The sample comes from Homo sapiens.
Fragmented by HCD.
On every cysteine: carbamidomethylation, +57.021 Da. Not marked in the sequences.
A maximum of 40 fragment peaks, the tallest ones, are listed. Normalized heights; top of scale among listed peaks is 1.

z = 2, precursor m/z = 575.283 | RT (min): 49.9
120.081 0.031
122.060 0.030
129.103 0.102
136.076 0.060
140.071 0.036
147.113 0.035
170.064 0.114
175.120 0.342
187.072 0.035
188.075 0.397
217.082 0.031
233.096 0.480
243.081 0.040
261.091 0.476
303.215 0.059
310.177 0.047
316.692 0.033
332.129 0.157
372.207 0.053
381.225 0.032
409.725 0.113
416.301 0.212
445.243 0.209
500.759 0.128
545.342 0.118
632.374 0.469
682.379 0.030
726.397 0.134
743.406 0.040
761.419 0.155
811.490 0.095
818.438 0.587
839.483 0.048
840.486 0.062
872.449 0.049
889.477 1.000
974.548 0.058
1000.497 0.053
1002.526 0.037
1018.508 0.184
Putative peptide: MEAGESELKR (99%)
Mods: none
Formula: C46H80N14O18S
Theoretical neutral mass: 1148.5496 Da
Bonds covered: 8 of 9
Protein: T-cell surface glycoprotein CD1e, membrane-associated (CD1E, P15812)
Position in protein: 198-207
Taxon: Homo sapiens
Measured neutral mass: 1148.551 Da
Order not fixed by the main ion series: M1-E2
Annotation:
120.081 0.031 ?
122.060 0.030 ?
129.103 0.102 ?
136.076 0.060 ?
140.071 0.036 ?
147.113 0.035 ?
170.064 0.114 ?
175.120 0.342 y1
187.072 0.035 int. GE
188.075 0.397 ?
217.082 0.031 int. ES
233.096 0.480 a2
243.081 0.040 b2-18
261.091 0.476 b2
303.215 0.059 y2
310.177 0.047 ?
316.692 0.033 y5^2+
332.129 0.157 b3
372.207 0.053 y6-18^2+
381.225 0.032 ?
409.725 0.113 y7^2+
416.301 0.212 y3
445.243 0.209 y8^2+
500.759 0.128 y9-18^2+
545.342 0.118 y4
632.374 0.469 y5
682.379 0.030 ?
726.397 0.134 ?
743.406 0.040 y6-18
761.419 0.155 y6
811.490 0.095 ?
818.438 0.587 y7
839.483 0.048 ?
840.486 0.062 ?
872.449 0.049 y8-17
889.477 1.000 y8
974.548 0.058 ?
1000.497 0.053 ?
1002.526 0.037 ?
1018.508 0.184 ?